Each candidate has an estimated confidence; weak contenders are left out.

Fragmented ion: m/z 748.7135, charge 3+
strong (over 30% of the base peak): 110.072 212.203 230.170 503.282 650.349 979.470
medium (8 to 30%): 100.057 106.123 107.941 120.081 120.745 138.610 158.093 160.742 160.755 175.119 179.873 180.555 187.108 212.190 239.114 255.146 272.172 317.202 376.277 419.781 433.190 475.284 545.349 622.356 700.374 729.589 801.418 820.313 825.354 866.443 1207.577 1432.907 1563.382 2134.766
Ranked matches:
1. [+229.1629]-SWFVDDVEVHTAQTQPR, very high
Mods: a TMT 6/10/11-plex tag on the N-terminus
Molecular formula: C97[13C]4H151N26[15N]O31
Monoisotopic mass: 2243.1174 Da
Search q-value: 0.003
Observed mass: 2243.119 Da
Specificity: one end was not made by the enzyme
Order taken from the database: V4-D6, V7-E8, V9-H10, A12-Q15
Peaks accounted for: {"y1": 175.119, "y2": 272.172, "y6": 700.374, "y7": 801.418, "b1": 317.202, "b2": 503.282, "b3": 650.349, "b6": 979.470, "b8": 1207.577, "y1-17": 158.093, "y2-17": 255.146, "a2": 475.284, "a3": 622.356, "int(HT)": 239.114, "Imm-H": 110.072, "Imm-F": 120.081, "whole tag": 230.170}

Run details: The sample is from Homo sapiens. Digestion: trypsin. Fragmentation | HCD.